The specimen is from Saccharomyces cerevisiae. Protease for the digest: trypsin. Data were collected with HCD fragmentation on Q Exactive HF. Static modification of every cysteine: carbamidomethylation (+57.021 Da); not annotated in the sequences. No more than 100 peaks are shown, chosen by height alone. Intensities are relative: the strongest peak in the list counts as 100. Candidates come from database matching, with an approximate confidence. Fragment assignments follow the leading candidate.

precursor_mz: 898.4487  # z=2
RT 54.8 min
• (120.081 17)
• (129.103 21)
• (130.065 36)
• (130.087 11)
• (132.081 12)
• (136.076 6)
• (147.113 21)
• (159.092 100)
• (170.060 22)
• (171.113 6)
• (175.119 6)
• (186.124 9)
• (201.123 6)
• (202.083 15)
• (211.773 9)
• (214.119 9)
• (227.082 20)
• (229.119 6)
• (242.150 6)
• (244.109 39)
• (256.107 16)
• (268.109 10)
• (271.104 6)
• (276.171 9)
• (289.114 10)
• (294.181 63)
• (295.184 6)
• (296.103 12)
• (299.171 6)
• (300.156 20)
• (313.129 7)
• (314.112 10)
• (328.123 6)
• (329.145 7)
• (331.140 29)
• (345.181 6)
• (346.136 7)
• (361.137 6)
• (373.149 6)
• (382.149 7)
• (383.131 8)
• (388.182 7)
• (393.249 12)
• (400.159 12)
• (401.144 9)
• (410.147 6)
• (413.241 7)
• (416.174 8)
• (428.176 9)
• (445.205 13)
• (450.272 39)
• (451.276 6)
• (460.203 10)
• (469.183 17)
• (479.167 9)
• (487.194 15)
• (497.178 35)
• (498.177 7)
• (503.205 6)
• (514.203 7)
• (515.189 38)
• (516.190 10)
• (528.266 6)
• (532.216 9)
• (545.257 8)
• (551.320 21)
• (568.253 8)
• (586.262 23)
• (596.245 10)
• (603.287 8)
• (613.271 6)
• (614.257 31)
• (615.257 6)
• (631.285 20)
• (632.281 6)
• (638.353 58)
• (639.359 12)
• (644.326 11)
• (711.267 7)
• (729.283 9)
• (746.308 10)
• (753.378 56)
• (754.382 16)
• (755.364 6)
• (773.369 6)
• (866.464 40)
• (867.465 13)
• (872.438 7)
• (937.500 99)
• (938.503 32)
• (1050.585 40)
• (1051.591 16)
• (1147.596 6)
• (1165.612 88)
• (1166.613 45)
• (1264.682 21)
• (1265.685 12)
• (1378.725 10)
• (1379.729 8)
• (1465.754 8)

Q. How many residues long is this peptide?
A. Length: 17 residues.

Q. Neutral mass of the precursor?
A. The value is 1794.883 Da, the product of (m/z − 1.00728) and 2.

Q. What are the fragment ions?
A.
147.113  y1
294.181  y2
393.249  y3
450.272  y4
551.320  y5
638.353  y6
753.378  y7
866.464  y8
937.500  y9
1050.585  y10
1165.612  y11
1264.682  y12
1378.725  y13
1465.754  y14
244.109  b2
331.140  b3
532.216  b5
631.285  b6
746.308  b7
129.103  y1-H2O
130.087  y1-NH3
276.171  y2-H2O
1147.596  y11-H2O
313.129  b3-H2O
400.159  b4-H2O
514.203  b5-H2O
515.189  b5-NH3
613.271  b6-H2O
614.257  b6-NH3
729.283  b7-NH3
603.287  a6
186.124  internal NV-CO
201.123  internal DI-CO
202.083  internal SN
214.119  internal NV
229.119  internal DI
271.104  internal SSN-H2O
289.114  internal SSN
300.156  internal DIA
329.145  internal NVD
346.136  internal GSSN
361.137  internal DSTG
388.182  internal SSNV
413.241  internal DIAI
120.081  immonium F
159.092  immonium W
295.184  y2 isotope
451.276  y4 isotope
516.190  b5-NH3 isotope
615.257  b6-NH3 isotope
639.359  y6 isotope
754.382  y7 isotope
867.465  y8 isotope
938.503  y9 isotope
1051.591  y10 isotope
1166.613  y11 isotope
1265.685  y12 isotope
1379.729  y13 isotope

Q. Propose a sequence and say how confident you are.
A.
1. WGSSNVDIAIDSTGVFK (firm, 99%)

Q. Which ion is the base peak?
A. What appears at m/z 159.092 is immonium W, namely the immonium ion of tryptophan.

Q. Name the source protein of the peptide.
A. Glyceraldehyde-3-phosphate dehydrogenase 3 (TDH3, P00359), residues 85 to 101.

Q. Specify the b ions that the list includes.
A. b2, b3, b5, b6 and b7.

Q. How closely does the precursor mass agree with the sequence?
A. The calculated value is m/z 898.4467, and the resulting error is +2.2 ppm.